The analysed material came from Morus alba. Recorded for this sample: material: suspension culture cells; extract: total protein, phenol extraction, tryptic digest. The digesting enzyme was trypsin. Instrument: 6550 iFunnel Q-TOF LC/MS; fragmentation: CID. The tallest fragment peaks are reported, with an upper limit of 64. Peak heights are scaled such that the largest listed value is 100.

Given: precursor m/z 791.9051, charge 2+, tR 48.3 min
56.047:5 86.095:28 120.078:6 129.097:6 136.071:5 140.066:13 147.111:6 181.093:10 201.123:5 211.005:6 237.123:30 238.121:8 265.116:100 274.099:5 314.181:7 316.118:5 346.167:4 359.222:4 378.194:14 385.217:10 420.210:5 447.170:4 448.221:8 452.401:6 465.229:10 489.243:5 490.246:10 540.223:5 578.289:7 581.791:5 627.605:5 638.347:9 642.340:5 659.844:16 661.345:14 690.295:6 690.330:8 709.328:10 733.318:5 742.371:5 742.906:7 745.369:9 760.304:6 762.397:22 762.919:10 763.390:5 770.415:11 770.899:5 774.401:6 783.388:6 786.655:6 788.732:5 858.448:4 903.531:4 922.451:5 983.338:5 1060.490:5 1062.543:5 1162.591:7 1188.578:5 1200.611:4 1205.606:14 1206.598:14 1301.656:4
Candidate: TYISGDALTK(carb)DDIK (prob. 0.90)
Mods: carbamylation on K10
Theoretical neutral mass: 1581.7886 Da
Explained intensity: 51%
Bonds covered: 7 of 13
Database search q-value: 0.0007
Residues the ladder does not order: T1-Y2, G5-L8, D11-I13
Fragment annotation: 86.095 (immonium L/I) | 147.111 (y1) | 201.123 (int IS) | 237.123 (a2) | 265.116 (b2) | 378.194 (b3) | 465.229 (b4) | 490.246 (y4) | 659.844 (y12^2+) | 661.345 (y5) | 690.295 (b7-H2O) | 745.369 (y6-NH3) | 762.397 (y6) | 783.388 (p-NH3^2+) | 858.448 (y7-NH3) | 922.451 (b9) | 1188.578 (y11-NH3) | 1205.606 (y11) | 1301.656 (y12-NH3)